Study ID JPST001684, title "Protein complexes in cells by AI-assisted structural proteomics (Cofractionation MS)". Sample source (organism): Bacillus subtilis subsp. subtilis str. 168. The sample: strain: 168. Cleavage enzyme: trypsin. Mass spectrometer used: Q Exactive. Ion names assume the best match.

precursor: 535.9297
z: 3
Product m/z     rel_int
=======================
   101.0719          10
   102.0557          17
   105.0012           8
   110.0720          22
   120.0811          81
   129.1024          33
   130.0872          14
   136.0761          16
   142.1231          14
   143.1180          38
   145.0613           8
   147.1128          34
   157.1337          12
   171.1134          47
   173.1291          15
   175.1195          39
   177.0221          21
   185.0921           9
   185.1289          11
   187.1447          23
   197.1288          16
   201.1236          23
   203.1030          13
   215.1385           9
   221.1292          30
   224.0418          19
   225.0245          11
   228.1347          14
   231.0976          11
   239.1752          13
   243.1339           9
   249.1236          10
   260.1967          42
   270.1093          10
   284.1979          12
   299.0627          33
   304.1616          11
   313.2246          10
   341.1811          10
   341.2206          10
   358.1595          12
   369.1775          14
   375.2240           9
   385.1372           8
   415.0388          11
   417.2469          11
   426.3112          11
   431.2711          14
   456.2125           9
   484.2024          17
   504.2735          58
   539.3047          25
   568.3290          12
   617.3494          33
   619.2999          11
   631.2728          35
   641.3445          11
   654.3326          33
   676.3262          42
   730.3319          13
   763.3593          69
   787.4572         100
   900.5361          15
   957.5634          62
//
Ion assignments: 175.1195 (y1 +R), 304.1616 (y2 +E), 417.2469 (y3 +L), 504.2735 (y4 +S), 619.2999 (y5 +D), 676.3262 (y6 +G), 763.3593 (y7 +S), 385.1372 (b4), 484.2024 (b5 +V), 631.2728 (b6 +F), 730.3319 (b7 +V), 185.0921 (a2), 456.2125 (a5), 270.1093 (internal PDG), 369.1775 (internal PDGV), 102.0557 (Imm-E), 120.0811 (Imm-F)
Interpretation: DPDGVFVLSGDSLER (prob. 0.99)
Modifications: none | Formula: C69H108N18O26 | Monoisotopic mass: 1604.7682 Da | Matched intensity: 32% | Backbone bonds with an ion: 11 of 14 | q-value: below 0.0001 | Protein match: GTPase Obg (obg, P20964) | Residues whose order the peaks leave open: D1-G4